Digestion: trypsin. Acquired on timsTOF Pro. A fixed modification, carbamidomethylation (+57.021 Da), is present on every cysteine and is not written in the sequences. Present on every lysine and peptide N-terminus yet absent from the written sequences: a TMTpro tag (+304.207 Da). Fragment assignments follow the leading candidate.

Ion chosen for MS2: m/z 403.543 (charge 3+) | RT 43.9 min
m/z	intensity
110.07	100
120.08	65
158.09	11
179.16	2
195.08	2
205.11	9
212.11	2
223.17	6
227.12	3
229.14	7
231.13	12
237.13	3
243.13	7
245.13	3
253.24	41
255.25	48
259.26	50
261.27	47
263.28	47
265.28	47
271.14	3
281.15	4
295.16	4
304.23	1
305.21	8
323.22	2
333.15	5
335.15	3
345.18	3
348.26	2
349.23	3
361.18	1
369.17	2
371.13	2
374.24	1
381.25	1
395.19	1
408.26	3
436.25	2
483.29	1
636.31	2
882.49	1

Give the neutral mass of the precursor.
1207.607 Da = 3 × (m/z − 1.00728).

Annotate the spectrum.
y_3 361.18
y_4 2+ 245.13
y_5 636.31
b_1 436.25
y_1-NH3 158.09
a_1 408.26
immonium H 110.07
immonium F 120.08
whole tag 305.21

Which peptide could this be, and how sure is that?
1. MHFQEGR | 95%

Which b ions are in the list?
b1.